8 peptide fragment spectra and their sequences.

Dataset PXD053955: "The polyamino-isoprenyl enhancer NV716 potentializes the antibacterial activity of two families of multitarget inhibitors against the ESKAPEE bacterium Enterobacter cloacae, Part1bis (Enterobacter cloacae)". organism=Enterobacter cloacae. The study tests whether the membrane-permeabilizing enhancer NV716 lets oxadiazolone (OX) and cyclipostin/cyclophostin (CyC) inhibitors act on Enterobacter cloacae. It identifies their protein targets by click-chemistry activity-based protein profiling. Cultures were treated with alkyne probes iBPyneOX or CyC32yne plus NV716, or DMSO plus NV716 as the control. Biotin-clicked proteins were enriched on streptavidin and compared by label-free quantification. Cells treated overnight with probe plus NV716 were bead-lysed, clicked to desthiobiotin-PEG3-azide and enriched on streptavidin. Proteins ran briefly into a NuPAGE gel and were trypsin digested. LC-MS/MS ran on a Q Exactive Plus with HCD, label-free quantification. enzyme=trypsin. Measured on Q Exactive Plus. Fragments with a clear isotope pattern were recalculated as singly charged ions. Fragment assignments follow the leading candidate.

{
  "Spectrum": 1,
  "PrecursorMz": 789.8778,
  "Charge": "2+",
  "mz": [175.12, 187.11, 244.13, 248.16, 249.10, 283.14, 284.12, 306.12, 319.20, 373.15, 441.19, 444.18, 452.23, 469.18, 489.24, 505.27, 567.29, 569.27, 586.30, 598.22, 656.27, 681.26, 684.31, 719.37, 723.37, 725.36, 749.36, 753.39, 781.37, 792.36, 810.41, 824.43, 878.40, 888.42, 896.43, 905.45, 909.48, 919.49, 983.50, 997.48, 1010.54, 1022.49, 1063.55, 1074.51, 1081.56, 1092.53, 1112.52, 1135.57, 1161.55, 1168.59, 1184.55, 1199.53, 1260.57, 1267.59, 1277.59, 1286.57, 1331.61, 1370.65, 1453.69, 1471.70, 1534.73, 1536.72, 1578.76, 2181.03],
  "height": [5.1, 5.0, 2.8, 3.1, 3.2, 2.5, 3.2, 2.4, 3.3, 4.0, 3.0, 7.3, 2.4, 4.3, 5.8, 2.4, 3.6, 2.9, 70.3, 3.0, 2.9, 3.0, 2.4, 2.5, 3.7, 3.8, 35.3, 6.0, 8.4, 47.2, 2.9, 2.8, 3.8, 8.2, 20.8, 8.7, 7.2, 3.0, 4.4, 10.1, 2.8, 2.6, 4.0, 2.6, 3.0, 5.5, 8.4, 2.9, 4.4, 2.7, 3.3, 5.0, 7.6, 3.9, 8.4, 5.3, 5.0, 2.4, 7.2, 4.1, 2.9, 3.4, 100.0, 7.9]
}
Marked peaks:
248.16,y2
319.20,y3
505.27,y5
1022.49,y9
1135.57,y10
444.18,b4
725.36,b7
888.42,b8
1074.51,b9
1260.57,b11
1331.61,b12
781.37,parent-NH3++
1578.76,parent
Peptide call: RDGDLPAYWADATK
Confidence: 90%
Molecular formula: C70H103N19O23; Error: -4.0 ppm; Intensity explained: 30%; Order not shown by the fragments: R1-D4, P6-A7, A10-D11, T13-K14

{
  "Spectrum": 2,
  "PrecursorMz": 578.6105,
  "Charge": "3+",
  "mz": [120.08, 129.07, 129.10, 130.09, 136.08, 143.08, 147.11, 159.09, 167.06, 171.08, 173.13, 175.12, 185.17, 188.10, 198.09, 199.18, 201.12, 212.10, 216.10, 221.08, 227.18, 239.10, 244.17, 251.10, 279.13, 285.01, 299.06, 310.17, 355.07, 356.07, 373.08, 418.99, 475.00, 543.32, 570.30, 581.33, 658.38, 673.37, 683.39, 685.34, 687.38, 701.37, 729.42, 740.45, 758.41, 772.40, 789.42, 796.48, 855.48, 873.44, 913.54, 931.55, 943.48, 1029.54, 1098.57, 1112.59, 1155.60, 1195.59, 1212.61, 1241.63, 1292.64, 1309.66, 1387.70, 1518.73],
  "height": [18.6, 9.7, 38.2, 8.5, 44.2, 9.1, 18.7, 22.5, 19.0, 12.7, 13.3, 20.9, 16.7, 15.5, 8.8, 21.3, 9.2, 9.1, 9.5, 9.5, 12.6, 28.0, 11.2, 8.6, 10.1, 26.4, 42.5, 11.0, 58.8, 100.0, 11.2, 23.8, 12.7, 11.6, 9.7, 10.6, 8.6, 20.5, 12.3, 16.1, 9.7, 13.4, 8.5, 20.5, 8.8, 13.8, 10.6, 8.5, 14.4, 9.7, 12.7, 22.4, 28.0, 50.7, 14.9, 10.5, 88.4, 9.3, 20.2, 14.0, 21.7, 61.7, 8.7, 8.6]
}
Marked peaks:
147.11,y1
310.17,y2
581.33,y5
1029.54,y9
1387.70,y12
1518.73,y13
216.10,b2
129.10,y1-H2O
130.09,y1-NH3
1112.59,y10-H2O
1241.63,y11-NH3
685.34,y12-H2O++
198.09,b2-H2O
188.10,a2
136.08,imm. Y
Peptide call: NTMEQTPDHVLSAYK
Confidence: 90%
Molecular formula: C74H116N20O26S; Error: +0.4 ppm; Intensity explained: 22%; Taxon: Enterobacter cloacae; Order not shown by the fragments: N1-T2, E4-T6, P7-V10, L11-A13

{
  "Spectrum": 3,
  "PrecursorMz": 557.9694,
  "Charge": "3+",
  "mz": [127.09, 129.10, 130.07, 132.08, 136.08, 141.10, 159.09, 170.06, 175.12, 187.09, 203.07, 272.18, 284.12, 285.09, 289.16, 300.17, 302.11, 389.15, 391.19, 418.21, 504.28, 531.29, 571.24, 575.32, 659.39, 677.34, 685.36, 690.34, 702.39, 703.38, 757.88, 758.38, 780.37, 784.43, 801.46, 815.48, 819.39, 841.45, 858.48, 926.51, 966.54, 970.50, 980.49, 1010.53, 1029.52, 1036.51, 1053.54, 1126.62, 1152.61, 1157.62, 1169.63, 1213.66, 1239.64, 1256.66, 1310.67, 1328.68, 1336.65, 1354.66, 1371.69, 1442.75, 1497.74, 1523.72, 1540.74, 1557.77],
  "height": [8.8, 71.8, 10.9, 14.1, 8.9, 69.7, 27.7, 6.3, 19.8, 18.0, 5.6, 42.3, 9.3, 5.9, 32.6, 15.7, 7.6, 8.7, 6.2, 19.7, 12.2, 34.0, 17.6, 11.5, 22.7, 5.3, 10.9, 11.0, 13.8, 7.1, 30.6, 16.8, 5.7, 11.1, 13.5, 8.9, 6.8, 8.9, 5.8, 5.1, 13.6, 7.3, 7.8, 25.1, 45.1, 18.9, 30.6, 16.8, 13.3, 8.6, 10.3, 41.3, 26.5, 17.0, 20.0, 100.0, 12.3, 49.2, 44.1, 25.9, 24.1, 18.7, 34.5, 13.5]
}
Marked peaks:
175.12,y1
391.19,y3
504.28,y4
575.32,y5
690.34,y6
819.39,y7
1029.52,y9
1157.62,y10
1442.75,y13
Peptide call: TKDGLKPLEDALTDR
Confidence: 90%
Molecular formula: C71H122N20O26; Error: +1.5 ppm; Intensity explained: 11%; Taxon: Enterobacter cloacae; Order not shown by the fragments: T1-K2, D3-L5, P7-L8, T13-D14

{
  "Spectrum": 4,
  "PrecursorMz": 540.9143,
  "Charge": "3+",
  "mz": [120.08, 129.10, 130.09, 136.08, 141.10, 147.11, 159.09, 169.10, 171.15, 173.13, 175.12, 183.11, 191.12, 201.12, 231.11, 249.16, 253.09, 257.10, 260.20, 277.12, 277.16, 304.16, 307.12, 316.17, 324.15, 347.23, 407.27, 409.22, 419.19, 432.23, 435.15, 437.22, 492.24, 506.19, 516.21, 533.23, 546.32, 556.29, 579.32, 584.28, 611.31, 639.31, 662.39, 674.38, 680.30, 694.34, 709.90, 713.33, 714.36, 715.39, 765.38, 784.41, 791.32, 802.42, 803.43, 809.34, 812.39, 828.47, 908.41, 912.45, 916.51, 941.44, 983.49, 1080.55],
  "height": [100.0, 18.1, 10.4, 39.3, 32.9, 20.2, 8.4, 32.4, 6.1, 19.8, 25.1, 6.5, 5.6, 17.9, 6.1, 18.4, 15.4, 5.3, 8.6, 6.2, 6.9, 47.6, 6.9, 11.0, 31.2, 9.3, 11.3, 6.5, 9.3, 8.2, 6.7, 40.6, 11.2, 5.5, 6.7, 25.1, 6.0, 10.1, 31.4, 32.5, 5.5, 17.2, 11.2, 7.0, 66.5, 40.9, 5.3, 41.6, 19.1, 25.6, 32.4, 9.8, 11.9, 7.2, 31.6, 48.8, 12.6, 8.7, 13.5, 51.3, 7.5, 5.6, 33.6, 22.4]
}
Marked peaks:
175.12,y1
304.16,y2
419.19,y3
533.23,y4
680.30,y5
809.34,y6
908.41,y7
253.09,b2
437.22,b4
584.28,b5
713.33,b6
812.39,b7
941.44,b8
516.21,y4-NH3
409.22,a4
556.29,a5
784.41,a7
506.19,internal EFND
120.08,imm. F
Peptide call: HDALFEVEFNDER
Confidence: 99%
Molecular formula: C71H101N19O25; Error: -0.3 ppm; Intensity explained: 41%; Order not shown by the fragments: H1-D2, A3-L4

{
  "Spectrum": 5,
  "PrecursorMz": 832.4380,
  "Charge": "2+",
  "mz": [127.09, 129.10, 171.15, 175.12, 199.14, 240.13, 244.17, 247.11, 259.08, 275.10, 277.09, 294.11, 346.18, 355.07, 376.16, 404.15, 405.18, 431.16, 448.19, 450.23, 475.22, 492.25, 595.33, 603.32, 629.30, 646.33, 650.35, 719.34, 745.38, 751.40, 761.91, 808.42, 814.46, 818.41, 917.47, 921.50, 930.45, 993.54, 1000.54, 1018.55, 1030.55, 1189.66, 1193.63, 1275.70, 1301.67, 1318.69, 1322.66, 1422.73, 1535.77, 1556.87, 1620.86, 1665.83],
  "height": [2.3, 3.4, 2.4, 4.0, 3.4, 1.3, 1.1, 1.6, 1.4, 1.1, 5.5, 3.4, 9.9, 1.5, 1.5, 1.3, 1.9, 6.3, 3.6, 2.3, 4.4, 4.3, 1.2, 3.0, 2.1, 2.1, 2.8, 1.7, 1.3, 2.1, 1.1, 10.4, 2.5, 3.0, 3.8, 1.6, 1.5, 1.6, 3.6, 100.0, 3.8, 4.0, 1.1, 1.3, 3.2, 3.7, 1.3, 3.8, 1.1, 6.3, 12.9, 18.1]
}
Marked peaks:
175.12,y1
719.34,y7
818.41,y8
917.47,y9
1030.55,y10
1193.63,y11
1322.66,y12
1535.77,y14
745.38,b14++
450.23,y9-H2O++
Peptide call: KNVEYLVVEDAGATR
Confidence: 90%
Molecular formula: C72H118N20O25; Error: +2.3 ppm; Intensity explained: 8%; Taxon: Enterobacter cloacae; Order not shown by the fragments: N2-V3, E9-T14

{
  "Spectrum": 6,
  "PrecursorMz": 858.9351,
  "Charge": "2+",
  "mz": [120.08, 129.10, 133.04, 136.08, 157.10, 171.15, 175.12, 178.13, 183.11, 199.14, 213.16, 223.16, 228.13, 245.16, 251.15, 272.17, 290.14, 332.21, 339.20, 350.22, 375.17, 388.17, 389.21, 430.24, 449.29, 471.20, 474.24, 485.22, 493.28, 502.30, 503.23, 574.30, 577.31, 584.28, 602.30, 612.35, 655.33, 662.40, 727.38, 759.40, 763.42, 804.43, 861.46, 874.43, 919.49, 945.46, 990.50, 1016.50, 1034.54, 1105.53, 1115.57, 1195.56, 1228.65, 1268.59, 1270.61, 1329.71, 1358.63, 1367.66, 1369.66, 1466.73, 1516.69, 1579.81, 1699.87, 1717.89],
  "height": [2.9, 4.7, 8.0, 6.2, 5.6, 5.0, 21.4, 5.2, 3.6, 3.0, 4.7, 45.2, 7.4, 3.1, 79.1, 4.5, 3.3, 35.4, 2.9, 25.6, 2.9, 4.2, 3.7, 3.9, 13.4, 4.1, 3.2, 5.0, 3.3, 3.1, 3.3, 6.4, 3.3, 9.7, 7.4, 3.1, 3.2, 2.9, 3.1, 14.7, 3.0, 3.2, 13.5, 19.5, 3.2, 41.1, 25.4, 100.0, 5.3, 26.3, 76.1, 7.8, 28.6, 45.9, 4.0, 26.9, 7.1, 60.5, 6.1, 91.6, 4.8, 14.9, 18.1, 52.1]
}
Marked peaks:
175.12,y1
272.17,y2
430.24,y4
577.31,y5
804.43,y7
861.46,y8
990.50,y9
1105.53,y10
1268.59,y11
1367.66,y12
1466.73,y13
1579.81,y14
251.15,b2
350.22,b3
449.29,b4
612.35,b5
727.38,b6
332.21,b3-H2O
1270.61,b11-NH3
223.16,a2
171.15,internal VV-CO
199.14,internal VV
213.16,internal LV
228.13,internal NL
120.08,imm. F
136.08,imm. Y
Peptide call: HLVVYDEGNLFSAPR
Confidence: 99%
Molecular formula: C78H117N21O23; Error: -4.3 ppm; Intensity explained: 52%; Order not shown by the fragments: N9-L10, S12-A13

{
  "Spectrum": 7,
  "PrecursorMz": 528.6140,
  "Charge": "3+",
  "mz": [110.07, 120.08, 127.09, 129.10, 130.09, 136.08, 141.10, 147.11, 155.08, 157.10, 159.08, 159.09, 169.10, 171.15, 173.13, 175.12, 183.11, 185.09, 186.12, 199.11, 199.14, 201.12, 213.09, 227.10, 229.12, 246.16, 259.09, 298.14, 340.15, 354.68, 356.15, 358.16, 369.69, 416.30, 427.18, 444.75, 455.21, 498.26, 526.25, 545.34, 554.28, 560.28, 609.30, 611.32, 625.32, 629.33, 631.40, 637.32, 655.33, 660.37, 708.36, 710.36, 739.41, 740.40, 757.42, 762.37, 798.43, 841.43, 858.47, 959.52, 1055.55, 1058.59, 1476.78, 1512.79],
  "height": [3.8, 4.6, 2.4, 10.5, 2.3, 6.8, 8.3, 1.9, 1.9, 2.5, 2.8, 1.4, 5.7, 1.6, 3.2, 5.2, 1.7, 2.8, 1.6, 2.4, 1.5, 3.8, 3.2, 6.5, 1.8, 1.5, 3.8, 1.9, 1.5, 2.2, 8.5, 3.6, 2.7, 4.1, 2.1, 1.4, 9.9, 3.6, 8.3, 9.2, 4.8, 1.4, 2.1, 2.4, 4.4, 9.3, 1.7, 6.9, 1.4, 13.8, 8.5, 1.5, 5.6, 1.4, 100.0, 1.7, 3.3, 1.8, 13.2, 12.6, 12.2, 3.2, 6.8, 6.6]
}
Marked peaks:
147.11,y1
416.30,y3
545.34,y4
660.37,y5
757.42,y6
858.47,y7
959.52,y8
1058.59,y9
1512.79,y13
169.10,b2
298.14,b3
427.18,b4
526.25,b5
625.32,b6
129.10,y1-H2O
130.09,y1-NH3
739.41,y6-H2O
740.40,y6-NH3
710.36,b13-H2O++
141.10,a2
171.15,internal VV-CO
173.13,internal VT-CO
183.11,internal VT-H2O
185.09,internal PD-CO
199.11,internal TP
199.14,internal VV
201.12,internal VT
213.09,internal PD
227.10,internal PE
229.12,internal EV
259.09,internal EE
340.15,internal EEV-H2O
356.15,internal PEE
358.16,internal EEV
455.21,internal PEEV
554.28,internal PEEVV
611.32,internal PDEIR
655.33,internal PEEVVT
Peptide call: APEEVVTTPDEIRK
Confidence: 99%
Molecular formula: C68H114N18O25; Error: -0.1 ppm; Intensity explained: 74%; Taxon: Enterobacter cloacae; Order not shown by the fragments: I12-R13

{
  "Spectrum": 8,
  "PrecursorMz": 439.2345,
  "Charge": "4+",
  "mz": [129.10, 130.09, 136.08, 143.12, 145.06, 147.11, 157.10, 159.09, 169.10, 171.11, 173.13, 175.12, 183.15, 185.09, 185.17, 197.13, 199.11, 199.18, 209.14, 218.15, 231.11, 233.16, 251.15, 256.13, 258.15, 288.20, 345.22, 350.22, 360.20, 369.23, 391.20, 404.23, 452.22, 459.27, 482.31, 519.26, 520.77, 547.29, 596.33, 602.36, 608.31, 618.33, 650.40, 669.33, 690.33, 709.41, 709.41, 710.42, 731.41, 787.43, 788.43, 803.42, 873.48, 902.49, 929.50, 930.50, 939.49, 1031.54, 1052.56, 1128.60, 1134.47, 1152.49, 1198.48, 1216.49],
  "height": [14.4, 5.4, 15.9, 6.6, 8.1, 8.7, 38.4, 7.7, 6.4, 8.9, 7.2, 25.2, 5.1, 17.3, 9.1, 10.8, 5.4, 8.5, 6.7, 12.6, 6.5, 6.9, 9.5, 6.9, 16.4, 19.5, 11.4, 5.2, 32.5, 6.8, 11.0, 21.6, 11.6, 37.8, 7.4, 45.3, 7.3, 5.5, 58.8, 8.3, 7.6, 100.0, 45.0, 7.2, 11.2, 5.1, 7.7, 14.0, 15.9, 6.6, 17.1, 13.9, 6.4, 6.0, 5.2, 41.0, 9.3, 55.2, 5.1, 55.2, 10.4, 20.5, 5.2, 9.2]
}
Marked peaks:
175.12,y1
452.22,y3
690.33,y5
803.42,y6
902.49,y7
136.08,imm. Y
Peptide call: QLM[Oxidation]NVLHVITHYNR
Confidence: 90%
Molecular formula: C77H124N24O21S; Error: -0.3 ppm; Intensity explained: 8%; Order not shown by the fragments: Q1-H7, T10-H11, Y12-N13